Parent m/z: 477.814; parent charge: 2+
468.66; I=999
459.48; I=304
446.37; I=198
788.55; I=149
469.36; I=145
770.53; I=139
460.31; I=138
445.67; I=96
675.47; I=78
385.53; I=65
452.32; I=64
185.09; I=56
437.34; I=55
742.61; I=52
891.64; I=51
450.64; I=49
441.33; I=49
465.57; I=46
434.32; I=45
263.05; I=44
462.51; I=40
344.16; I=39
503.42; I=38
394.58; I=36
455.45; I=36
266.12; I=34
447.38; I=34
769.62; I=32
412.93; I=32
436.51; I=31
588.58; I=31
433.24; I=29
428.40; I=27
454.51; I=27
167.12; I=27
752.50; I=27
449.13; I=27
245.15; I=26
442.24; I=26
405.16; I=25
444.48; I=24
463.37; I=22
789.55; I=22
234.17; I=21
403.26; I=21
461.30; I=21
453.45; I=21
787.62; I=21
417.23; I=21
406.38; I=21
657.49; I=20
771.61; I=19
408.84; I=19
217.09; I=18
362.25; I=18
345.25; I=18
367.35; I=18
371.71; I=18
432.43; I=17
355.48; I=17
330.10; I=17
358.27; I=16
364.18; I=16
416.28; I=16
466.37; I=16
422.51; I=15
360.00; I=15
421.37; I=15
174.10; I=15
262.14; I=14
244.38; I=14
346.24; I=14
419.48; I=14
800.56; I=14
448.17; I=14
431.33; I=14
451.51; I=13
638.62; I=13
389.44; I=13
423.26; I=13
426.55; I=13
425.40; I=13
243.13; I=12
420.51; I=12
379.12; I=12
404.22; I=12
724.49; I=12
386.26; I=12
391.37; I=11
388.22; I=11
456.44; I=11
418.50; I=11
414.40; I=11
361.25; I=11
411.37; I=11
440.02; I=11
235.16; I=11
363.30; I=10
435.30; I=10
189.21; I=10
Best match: R[Label:13C(6)15N(4)]ISK[Label:13C(6)15N(2)]PGLR[Label:13C(6)15N(4)] (confidence 0.99)
PTMs: a heavy SILAC label on R1, a heavy SILAC label on K4 and a heavy SILAC label on R8; Molecular formula: C22[13C]18H75N5[15N]10O10; Theoretical neutral mass: 953.6129 Da; Explained intensity: 39%; Bond coverage: 4 of 7; Measured neutral mass: 953.613 Da
Labelled peaks: y1-H2O 167.12; y1 185.09; y4-H2O 434.32; y4 452.32; y4 iso1 453.45; prec-H2O^2+ 468.66; b4 503.42; y6 675.47; b7-H2O 752.50; b7 770.53; b7 iso1 771.61; y7 788.55; y7 iso1 789.55

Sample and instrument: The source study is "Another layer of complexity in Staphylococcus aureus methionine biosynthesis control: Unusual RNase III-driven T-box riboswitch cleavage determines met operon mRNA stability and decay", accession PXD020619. Sample: Staphylococcus aureus subsp. aureus str. Newman. The peptides result from digestion with trypsin. Which fragmentation method? CID. Low-resolution MS/MS; allow 0.5 m/z on fragment masses.